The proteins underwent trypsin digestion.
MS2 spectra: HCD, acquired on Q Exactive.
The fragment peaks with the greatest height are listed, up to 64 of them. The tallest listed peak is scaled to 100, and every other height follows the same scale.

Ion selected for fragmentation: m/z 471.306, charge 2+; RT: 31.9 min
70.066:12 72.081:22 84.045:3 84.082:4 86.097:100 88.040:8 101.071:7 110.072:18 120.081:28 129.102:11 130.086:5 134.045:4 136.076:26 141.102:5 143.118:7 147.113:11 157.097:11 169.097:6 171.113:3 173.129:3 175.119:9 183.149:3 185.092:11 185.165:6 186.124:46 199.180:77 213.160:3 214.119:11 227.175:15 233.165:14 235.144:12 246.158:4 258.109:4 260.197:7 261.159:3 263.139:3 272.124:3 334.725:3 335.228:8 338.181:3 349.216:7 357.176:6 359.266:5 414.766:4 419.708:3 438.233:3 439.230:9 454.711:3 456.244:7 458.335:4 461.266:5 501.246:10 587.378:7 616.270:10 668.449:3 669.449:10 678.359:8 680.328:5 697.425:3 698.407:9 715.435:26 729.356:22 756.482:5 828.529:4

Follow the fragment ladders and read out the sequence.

A neutral mass of 940.597 Da follows from the precursor at m/z 471.306 with charge 2+.

The y ladder begins at 19.018 (water plus a proton) and is read from the C-terminus:
y1 147.113: +128.095 = K
y2 260.197: +113.084 = L/I
y3 359.266: +99.069 = V
y4 458.335: +99.069 = V
y5 587.378: +129.043 = E
y6 715.435: +128.057 = Q
The last y ion falls 226.17 short of MH+, which corresponds to tentatively L/I + L/I

From these steps alone: {226.17}QEVVLK. Leu and Ile weigh the same, so both are written L.

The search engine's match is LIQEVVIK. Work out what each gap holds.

226.17 Da is LI, whose residues add up to 226.168.
Calculated mass 940.596 Da; observed 940.597 Da.

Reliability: 0.99
Annotated peaks:
ion	m/z
y1	147.113
y2	260.197
y3	359.266
y4	458.335
y5	587.378
y6	715.435
y7²⁺	414.766
b2	227.175
y1-H2O	129.102
y1-NH3	130.086
y6-H2O	697.425
y6-NH3	698.407
y6-H2O²⁺	349.216
a2	199.180
internal VI-CO	185.165
internal VI	213.160
internal QE	258.109
internal QEV	357.176
internal QEVV	456.244
immonium V	72.081
immonium E-H2O	84.045
immonium K-NH3	84.082
immonium L/I	86.097
immonium Q	101.071